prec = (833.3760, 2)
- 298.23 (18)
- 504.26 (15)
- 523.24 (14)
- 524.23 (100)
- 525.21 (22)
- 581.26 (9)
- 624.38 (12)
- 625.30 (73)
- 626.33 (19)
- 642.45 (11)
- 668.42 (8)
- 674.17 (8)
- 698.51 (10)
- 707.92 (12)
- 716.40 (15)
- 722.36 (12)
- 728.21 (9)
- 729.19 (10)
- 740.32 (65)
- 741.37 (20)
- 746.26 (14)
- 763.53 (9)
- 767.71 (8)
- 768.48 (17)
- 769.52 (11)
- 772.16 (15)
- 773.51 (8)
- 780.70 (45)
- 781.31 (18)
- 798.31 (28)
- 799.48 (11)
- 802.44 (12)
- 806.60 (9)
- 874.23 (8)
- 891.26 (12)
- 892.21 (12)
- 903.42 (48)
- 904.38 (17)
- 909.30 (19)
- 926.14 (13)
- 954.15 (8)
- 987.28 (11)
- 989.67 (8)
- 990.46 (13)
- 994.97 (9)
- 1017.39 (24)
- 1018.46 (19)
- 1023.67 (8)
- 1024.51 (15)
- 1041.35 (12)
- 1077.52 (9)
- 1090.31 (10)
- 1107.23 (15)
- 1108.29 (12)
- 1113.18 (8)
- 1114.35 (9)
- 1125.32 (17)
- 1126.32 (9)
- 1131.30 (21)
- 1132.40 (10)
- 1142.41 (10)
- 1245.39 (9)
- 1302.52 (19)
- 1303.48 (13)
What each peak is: 298.23 y2 +LR(+10.01), 524.23 y4 +PE, 625.30 y5 +T, 740.32 y6 +D, 903.42 y7 +Y, 1017.39 y8 +N, 1245.39 y10 +NN, 1302.52 y11 +G, 716.40 y12 2+ +E, 1041.35 b9, 1142.41 b10 +T, 780.70 y13-H2O 2+, 746.26 b7-NH3, 909.30 b8-NH3, 1125.32 b10-NH3, 1114.35 a10 or y9-NH3, 525.21 y4 iso1, 626.33 y5 iso1, 741.37 y6 iso1, 904.38 y7 iso1, 1018.46 y8 iso1, 1126.32 b10-NH3 iso1, 1303.48 y11 iso1
Ranking:
#1 SFEGNNNYDTPELR(+10.01) [firm]
Mass error: +4.1 ppm; Cleavages seen: 9 of 13; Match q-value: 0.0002; Protein: Neuropilin-1 (NRP1, O14786); Location: 539-552; Order not fixed by the main ion series: S1-F2, P11-E12, L13-R14

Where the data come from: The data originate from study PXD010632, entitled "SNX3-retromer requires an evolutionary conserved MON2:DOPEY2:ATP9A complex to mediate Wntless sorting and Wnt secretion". The biological source of the sample is Homo sapiens. Conditions of this sample: strain: RPE-1; material: cell lysate; extract: GFP nanotrap immunoprecipitation; silac channels: GFP (light), GFP-SNX3 (medium), GFP-SNX12 (heavy). The protein sample was treated with trypsin for digestion. MS/MS on LTQ Orbitrap Velos, fragmentation by CID. The fragment scans are low resolution (about ±0.5 m/z).